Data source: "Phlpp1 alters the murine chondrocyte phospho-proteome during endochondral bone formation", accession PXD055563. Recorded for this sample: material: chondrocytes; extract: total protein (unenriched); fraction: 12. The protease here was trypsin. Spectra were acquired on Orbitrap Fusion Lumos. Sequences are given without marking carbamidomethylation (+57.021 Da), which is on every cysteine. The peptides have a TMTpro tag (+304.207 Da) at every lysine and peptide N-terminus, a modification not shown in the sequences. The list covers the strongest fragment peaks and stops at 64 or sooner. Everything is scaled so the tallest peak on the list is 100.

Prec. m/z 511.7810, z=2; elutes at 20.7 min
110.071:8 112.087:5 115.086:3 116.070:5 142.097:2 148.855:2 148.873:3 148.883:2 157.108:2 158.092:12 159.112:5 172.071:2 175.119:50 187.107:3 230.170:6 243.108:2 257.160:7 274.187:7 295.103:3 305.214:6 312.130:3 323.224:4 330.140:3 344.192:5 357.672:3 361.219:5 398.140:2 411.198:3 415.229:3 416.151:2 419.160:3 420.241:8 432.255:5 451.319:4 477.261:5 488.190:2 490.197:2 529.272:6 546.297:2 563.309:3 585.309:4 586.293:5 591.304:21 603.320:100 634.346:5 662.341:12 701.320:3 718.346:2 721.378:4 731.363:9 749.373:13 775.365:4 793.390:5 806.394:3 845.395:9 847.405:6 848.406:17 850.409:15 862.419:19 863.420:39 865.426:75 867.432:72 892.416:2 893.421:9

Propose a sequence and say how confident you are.
* DGNASVR - 99%

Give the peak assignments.
603.320 -> y6, 175.119 -> y1, 591.304 -> b3, 749.373 -> b5, 158.092 -> y1-NH3, 662.341 -> b4, 731.363 -> b5-H2O, 420.241 -> b1, 257.160 -> y2-NH3, 274.187 -> y2, 529.272 -> y5-NH3, 305.214 -> cleaved tag, 344.192 -> y3-NH3, 432.255 -> y4, 634.346 -> a4, 159.112 -> internal SV-CO, 361.219 -> y3, 477.261 -> b2, 586.293 -> y6-NH3, 112.087 -> imm(R-NH3), 585.309 -> y6-H2O, 721.378 -> a5, 187.107 -> internal SV, 330.140 -> internal GNAS, 563.309 -> a3, 415.229 -> y4-NH3, 157.108 -> y1-H2O, 243.108 -> internal GNA, 546.297 -> y5, 172.071 -> internal GN

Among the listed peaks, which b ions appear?
b1, b2, b3, b4 and b5.